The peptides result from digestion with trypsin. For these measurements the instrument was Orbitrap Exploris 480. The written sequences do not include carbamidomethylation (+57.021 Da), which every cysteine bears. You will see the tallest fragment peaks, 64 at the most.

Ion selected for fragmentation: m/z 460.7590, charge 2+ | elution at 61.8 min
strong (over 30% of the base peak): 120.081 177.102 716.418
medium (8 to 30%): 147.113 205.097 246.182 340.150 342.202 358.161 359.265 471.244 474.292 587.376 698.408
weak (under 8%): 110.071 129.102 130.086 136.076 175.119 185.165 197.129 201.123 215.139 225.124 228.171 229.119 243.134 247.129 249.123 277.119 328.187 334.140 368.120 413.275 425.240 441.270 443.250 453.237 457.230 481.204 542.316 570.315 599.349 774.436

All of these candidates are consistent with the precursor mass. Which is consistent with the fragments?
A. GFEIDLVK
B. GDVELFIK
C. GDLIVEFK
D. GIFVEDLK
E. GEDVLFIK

Final answer: A, GFEIDLVK. Matches (b and y ions) = 8 for A, 1 for B, 1 for C, 1 for D and 1 for E.

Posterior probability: 99%
Fragment matches: 120.081 = imm(F) | 129.102 = y1-H2O+ | 130.086 = y1-NH3+ | 147.113 = y1+ | 177.102 = a2+ | 201.123 = internal ID-CO | 205.097 = b2+ | 215.139 = internal EI-CO | 225.124 = internal EI-H2O | 228.171 = y2-H2O+ | 229.119 = internal ID | 243.134 = internal EI | 246.182 = y2+ | 249.123 = internal FE-CO | 277.119 = internal FE | 328.187 = internal DLV | 334.140 = b3+ | 340.150 = internal EID-H2O | 342.202 = internal IDL | 358.161 = internal EID | 359.265 = y3+ | 441.270 = internal IDLV | 471.244 = internal EIDL | 474.292 = y4+ | 587.376 = y5+ | 698.408 = y6-H2O+ | 716.418 = y6+